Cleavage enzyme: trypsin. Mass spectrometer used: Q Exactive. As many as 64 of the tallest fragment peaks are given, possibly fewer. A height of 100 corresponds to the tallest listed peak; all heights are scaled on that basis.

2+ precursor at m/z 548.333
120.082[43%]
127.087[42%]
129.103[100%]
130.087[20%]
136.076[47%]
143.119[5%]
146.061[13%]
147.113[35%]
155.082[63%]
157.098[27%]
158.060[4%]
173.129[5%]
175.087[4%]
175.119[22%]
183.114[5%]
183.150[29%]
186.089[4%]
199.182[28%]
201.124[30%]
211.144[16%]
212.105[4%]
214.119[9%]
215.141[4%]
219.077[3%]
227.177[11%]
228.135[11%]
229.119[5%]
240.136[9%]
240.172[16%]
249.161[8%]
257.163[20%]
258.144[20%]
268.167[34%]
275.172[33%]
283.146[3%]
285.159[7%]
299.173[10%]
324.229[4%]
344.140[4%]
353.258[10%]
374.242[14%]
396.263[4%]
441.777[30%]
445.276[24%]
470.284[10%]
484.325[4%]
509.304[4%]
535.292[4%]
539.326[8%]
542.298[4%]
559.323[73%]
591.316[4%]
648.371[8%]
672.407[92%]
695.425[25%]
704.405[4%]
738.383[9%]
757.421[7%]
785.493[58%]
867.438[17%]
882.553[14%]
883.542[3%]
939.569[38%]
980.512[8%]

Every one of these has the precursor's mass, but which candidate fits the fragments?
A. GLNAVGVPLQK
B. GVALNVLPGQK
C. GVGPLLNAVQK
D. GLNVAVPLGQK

(C)
Matched ions (b and y): 3 for A, 6 for B, 13 for C and 4 for D.

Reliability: firm
Assignments: 127.09 -> internal GP-CO, 129.10 -> a2, 130.09 -> y1-NH3, 147.11 -> y1, 155.08 -> internal GP, 157.10 -> b2, 183.15 -> internal PL-CO, 186.09 -> internal NA, 199.18 -> internal LL-CO, 211.14 -> internal PL, 214.12 -> b3, 227.18 -> internal LL, 228.14 -> internal LN, 257.16 -> y2-H2O, 258.14 -> y2-NH3, 268.17 -> internal GPL, 275.17 -> y2, 285.16 -> internal NAV, 299.17 -> internal LNA, 324.23 -> internal PLL, 374.24 -> y3, 441.78 -> y8++, 445.28 -> y4, 470.28 -> y9++, 539.33 -> prec-H2O++, 542.30 -> y5-NH3, 559.32 -> y5, 672.41 -> y6, 704.41 -> b8-H2O, 785.49 -> y7, 882.55 -> y8, 939.57 -> y9